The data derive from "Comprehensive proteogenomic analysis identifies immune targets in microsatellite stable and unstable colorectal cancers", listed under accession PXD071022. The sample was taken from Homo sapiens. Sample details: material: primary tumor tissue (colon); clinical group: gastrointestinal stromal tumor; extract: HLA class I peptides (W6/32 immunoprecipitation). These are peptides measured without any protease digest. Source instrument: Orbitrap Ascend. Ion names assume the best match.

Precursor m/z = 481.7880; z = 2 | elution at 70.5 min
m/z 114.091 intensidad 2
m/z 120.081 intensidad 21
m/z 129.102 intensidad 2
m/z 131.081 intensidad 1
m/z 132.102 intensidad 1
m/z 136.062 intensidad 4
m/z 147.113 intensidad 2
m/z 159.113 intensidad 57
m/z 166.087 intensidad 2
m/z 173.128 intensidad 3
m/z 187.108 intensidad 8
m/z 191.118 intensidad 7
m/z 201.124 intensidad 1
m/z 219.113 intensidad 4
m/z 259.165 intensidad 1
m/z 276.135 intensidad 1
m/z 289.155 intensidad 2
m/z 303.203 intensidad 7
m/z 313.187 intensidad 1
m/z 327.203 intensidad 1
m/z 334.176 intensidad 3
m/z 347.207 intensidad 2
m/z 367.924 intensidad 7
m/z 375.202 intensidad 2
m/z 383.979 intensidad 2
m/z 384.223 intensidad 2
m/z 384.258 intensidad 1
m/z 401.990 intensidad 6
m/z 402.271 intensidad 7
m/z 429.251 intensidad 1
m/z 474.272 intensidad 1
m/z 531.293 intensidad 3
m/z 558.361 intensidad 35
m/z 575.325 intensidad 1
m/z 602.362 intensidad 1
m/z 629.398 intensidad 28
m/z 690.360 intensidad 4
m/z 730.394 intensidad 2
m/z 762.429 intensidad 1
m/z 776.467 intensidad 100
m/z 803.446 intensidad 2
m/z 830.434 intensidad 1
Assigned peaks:
* 147.113 = y1 +K
* 303.203 = y3 +GV
* 402.271 = y4 +V
* 558.361 = y6 +GV
* 629.398 = y7 +A
* 776.467 = y8 +F
* 187.108 = b2 +SV
* 334.176 = b3 +F
* 129.102 = y1-H2O
* 384.258 = y4-H2O
* 159.113 = a2
* 191.118 = int FA-CO
* 219.113 = int FA
* 276.135 = int FAG
* 313.187 = int GVVG
* 327.203 = int AGVV
* 375.202 = int VFAG
* 120.081 = imm(F)
Sequences that fit: {"SVFAGVVGVK": "99%"}
Molecular formula: C45H75N11O12
Calculated monoisotopic mass: 961.5597 Da
Precursor error: +1.8 ppm
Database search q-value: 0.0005
Protein match: Guanylate cyclase soluble subunit alpha-1 (GUCY1A1, Q02108)
Protein positions: 581-590